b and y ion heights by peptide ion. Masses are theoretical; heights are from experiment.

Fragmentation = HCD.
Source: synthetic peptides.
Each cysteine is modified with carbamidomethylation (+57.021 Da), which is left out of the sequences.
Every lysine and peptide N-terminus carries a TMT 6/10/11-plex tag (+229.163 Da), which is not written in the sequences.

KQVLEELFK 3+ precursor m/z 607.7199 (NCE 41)
294.218:22 [b1(2+)]
358.247:88 [b2(2+)]
376.276:53 [y1]
407.781:76 [b3(2+)]
464.323:44 [b4(2+)]
523.344:72 [y2]
528.845:79 [b5(2+)]
587.428:15 [b1]
593.366:100 [b6(2+)]
636.428:45 [y3]
649.908:28 [b7(2+)]
715.487:17 [b2]
723.442:6 [b8(2+)]
765.471:32 [y4]
814.555:13 [b3]
894.513:33 [y5]
927.639:8 [b4]
1007.597:25 [y6]
1056.682:12 [b5]
1106.666:9 [y7]
1185.724:17 [b6]
1234.724:9 [y8]
1298.808:6 [b7]
1445.877:1 [b8]

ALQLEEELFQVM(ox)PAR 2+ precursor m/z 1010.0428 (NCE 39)
175.119:26 [y1]
246.156:2 [y2]
301.207:100 [b1]
343.209:31 [y3]
414.291:63 [b2]
490.244:2 [y4]
542.350:70 [b3]
589.313:1 [y5]
655.434:25 [b4]
717.371:1 [y6]
784.477:25 [b5]
913.519:34 [b6]
1042.562:41 [b7]
1155.646:20 [b8]
1302.714:8 [b9]
1430.773:5 [b10]
1529.841:2 [b11]

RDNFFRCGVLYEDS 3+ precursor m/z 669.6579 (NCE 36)
106.050:40 [y1]
193.639:2 [b1(2+)]
221.077:44 [y2]
251.153:22 [b2(2+)]
308.174:6 [b3(2+)]
350.119:5 [y3]
381.708:6 [b4(2+)]
386.271:8 [b1]
501.298:11 [b2]
513.183:2 [y4]
533.293:9 [b6(2+)]
615.341:4 [b3]
641.819:19 [b8(2+)]
691.353:76 [b9(2+)]
747.896:100 [b10(2+)]
829.427:35 [b11(2+)]
893.948:26 [b12(2+)]
951.462:20 [b13(2+)]

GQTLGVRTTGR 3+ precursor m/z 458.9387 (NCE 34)
175.119:100 [y1]
232.140:5 [y2]
287.192:8 [b1]
295.672:4 [y5(2+)]
333.188:10 [y3]
345.206:4 [y6(2+)]
373.717:5 [y7(2+)]
415.250:31 [b2]
430.259:19 [y8(2+)]
434.236:40 [y4]
471.290:21 [b7(2+)]
480.783:8 [y9(2+)]
516.298:94 [b3]
521.814:4 [b8(2+)]
544.812:8 [y10(2+)]
572.338:9 [b9(2+)]
600.849:41 [b10(2+)]
629.382:15 [b4]
686.403:40 [b5]
785.472:4 [b6]

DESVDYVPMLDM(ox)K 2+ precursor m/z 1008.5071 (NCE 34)
345.197:17 [b1]
376.276:20 [y1]
474.240:20 [b2]
523.311:30 [y2]
561.272:20 [b3]
638.338:7 [y3]
660.340:20 [b4]
775.367:100 [b5]
938.430:77 [b6]
979.515:50 [y6]
1037.499:93 [b7]
1078.584:7 [y7]
1241.647:13 [y8]
1265.592:3 [b9]
1356.674:7 [y9]
1493.703:13 [b11]

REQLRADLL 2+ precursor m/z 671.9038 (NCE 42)
132.102:5 [y1]
245.186:6 [y2]
378.732:3 [b4(2+)]
386.271:11 [b1]
456.782:15 [b5(2+)]
492.301:14 [b6(2+)]
515.314:5 [b2]
549.815:100 [b7(2+)]
587.351:4 [y5]
606.357:10 [b8(2+)]
643.372:5 [b3]
700.435:4 [y6]
756.457:8 [b4]
828.494:10 [y7]
957.536:10 [y8]

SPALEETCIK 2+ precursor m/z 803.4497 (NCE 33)
317.202:100 [b1]
376.276:50 [y1]
485.292:19 [b3]
489.360:15 [y2]
561.307:1 [y7(2+)]
598.376:18 [b4]
645.352:20 [y9(2+)]
649.390:19 [y3]
727.419:21 [b5]
750.438:29 [y4]
856.461:16 [b6]
879.481:22 [y5]
957.509:7 [b7]
1008.523:20 [y6]
1117.540:9 [b8]
1121.607:10 [y7]
1192.645:5 [y8]
1230.624:8 [b9]
1289.697:44 [y9]

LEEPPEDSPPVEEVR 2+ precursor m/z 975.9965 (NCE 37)
175.119:36 [y1]
274.187:49 [y2]
343.254:55 [b1]
403.230:18 [y3]
413.227:2 [y7(2+)]
472.297:100 [b2]
532.273:5 [y4]
601.339:99 [b3]
627.304:3 [y11(2+)]
631.341:2 [y5]
675.830:9 [y12(2+)]
698.392:14 [b4]
728.394:9 [y6]
825.446:29 [y7]
912.479:80 [y8]
924.488:4 [b6]
1027.505:8 [y9]
1039.515:18 [b7]
1126.547:9 [b8]
1156.548:3 [y10]
1253.601:9 [y11]
1350.654:35 [y12]
1479.696:3 [y13]
1608.739:3 [y14]
1776.874:1 [b14]

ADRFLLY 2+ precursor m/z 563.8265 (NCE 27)
182.081:19 [y1]
295.165:21 [y2]
301.207:4 [b1]
360.206:8 [b4(2+)]
416.234:23 [b2]
416.748:23 [b5(2+)]
473.290:100 [b6(2+)]
572.335:4 [b3]
711.419:21 [y5]
826.446:4 [y6]
832.488:5 [b5]
945.572:6 [b6]

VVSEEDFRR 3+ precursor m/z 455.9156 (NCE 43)
166.114:5 [y2(2+)]
175.119:100 [y1]
239.648:60 [y3(2+)]
297.161:14 [y4(2+)]
329.239:81 [b1]
331.220:2 [y2]
361.683:3 [y5(2+)]
428.307:40 [b2]
469.720:3 [y7(2+)]
478.288:3 [y3]
515.339:22 [b3]
519.254:2 [y8(2+)]
644.382:7 [b4]
888.451:3 [b6]

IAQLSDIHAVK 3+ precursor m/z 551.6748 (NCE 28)
342.224:85 [y4(2+)]
343.254:2 [b1]
376.276:27 [y1]
398.766:83 [y5(2+)]
414.291:4 [b2]
475.344:62 [y2]
499.795:3 [y7(2+)]
546.381:100 [y3]
554.322:75 [b8(2+)]
589.840:41 [b9(2+)]
639.374:11 [b10(2+)]
655.434:7 [b4]
655.885:4 [y10(2+)]
683.440:20 [y4]
742.466:5 [b5]
857.493:91 [b6]
970.577:46 [b7]

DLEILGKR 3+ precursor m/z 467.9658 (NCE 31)
175.119:30 [y1]
266.692:1 [y2(2+)]
295.203:6 [y3(2+)]
345.197:22 [b1]
351.745:6 [y4(2+)]
408.287:100 [y5(2+)]
458.281:17 [b2]
472.808:4 [y6(2+)]
529.350:55 [y7(2+)]
587.324:90 [b3]
589.398:1 [y3]
614.389:33 [b7(2+)]
700.408:43 [b4]
813.492:6 [b5]
870.513:2 [b6]